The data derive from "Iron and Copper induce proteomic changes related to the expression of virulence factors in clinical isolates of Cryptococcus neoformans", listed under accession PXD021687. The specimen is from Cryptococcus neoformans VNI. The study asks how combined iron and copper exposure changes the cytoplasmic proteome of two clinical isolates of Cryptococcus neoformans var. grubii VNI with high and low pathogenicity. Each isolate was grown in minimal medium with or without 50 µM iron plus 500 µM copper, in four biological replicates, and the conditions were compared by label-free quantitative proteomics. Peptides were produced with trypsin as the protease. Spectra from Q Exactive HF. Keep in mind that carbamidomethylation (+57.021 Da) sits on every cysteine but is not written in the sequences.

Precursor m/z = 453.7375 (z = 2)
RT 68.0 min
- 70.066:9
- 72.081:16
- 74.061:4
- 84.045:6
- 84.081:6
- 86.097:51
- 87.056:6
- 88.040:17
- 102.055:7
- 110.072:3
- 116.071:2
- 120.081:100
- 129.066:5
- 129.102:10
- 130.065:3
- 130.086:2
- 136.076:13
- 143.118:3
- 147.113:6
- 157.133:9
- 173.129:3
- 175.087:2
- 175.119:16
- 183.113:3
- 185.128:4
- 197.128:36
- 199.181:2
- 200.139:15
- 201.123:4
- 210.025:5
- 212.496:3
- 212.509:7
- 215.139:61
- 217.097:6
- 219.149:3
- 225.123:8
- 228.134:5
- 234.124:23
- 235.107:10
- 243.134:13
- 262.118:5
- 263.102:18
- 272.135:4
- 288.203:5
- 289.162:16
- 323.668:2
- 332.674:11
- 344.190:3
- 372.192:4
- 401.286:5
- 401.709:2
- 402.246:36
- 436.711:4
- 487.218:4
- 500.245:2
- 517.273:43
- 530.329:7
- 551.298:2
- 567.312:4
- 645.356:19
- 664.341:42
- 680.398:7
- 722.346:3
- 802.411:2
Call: EIFDLNR (confident)
Molecular formula: C40H63N11O13; Monoisotopic mass: 905.4607 Da; Precursor mass error: -0.3 ppm; Cleavages seen: 5 of 6; Protein match: Endopolyphosphatase (CNAG_07629, J9VMD9); Location: 175-181
Assigned peaks:
- immonium F, 120.08
- a2, 215.14
- immonium L/I, 86.10
- y4, 517.27
- y5, 664.34
- y3, 402.25
- internal-FD, 263.10
- immonium D, 88.04
- y1, 175.12
- y2, 289.16
- internal-LN-CO, 200.14
- b2, 243.13
- y5++, 332.67
- internal-FD-CO, 235.11
- b2-H2O, 225.12
- a1, 102.06
- immonium N, 87.06
- immonium E-H2O, 84.05
- internal-LN, 228.13
- y2-NH3, 272.14
- b4-H2O, 487.22
- b3-H2O, 372.19
- y4-NH3, 500.25
- y5-H2O++, 323.67